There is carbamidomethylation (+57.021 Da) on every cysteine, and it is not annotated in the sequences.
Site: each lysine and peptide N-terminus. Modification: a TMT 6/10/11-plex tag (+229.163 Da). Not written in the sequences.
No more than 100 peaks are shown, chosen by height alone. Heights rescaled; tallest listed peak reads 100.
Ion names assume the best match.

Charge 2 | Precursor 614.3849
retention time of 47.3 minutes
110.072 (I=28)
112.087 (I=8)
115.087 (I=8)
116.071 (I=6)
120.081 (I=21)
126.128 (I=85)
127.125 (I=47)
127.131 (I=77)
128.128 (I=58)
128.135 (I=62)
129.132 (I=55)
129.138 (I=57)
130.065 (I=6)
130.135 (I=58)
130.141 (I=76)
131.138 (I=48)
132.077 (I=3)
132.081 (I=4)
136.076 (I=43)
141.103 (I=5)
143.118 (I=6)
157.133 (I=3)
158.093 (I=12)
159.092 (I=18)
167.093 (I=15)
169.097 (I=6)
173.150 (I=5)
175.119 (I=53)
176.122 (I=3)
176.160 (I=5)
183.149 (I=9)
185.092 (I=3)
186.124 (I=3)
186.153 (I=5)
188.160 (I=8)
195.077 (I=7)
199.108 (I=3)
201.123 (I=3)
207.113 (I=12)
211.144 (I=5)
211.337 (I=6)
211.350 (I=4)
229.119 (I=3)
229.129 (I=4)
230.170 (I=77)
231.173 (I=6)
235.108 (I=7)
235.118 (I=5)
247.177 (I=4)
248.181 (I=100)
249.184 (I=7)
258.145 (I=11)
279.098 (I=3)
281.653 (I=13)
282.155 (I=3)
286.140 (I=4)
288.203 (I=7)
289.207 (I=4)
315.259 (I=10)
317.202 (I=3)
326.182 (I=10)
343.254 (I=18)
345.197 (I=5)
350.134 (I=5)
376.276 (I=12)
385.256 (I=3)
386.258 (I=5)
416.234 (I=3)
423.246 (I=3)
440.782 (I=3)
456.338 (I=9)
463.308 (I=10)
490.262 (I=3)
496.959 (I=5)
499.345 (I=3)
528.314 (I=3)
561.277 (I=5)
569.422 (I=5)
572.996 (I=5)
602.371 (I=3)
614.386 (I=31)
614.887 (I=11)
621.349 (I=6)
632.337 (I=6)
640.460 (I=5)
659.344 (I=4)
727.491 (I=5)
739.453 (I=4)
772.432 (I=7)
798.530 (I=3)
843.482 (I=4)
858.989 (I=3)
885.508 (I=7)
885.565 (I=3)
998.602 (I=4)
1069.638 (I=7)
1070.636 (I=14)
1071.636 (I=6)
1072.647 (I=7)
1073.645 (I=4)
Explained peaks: reporter = 126.128, whole tag = 230.170, reporter = 127.131, reporter = 130.141, reporter = 128.135, reporter = 128.128, reporter = 130.135, reporter = 129.138, reporter = 129.132, y(1) = 175.119, reporter = 131.138, reporter = 127.125, precursor++ = 614.386, b(1) = 343.254, y(1)-NH3 = 158.093, precursor++ isotope = 614.887, y(3)-NH3 = 326.182, a(1) = 315.259, b(2) = 456.338, imm(R-NH3) = 112.087, y(8) = 772.432, y(9) = 885.508, whole tag isotope = 231.173, b(3) = 569.422, b(4) = 640.460, b(5) = 727.491, y(2)-NH3 = 229.129, y(7) = 659.344, b(7) = 885.565, b(6) = 798.530, y(1) isotope = 176.122
Possible peptides:
1. LILASASPAR | high, 99%
Modifications: only the fixed ones | Calculated monoisotopic mass: 1226.7550 Da | Precursor mass error: +0.2 ppm | Share of listed intensity explained: 62% | Bond coverage: 8 of 9 | Order not shown by the fragments: P8-A9

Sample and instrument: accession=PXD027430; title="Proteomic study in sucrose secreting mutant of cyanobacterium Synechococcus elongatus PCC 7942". The sample under study is from Synechococcus elongatus PCC 7942 = FACHB-805. Experimental condition: strain: PCC 7942. Enzyme: trypsin. Tandem mass spectra were obtained on Q Exactive HF.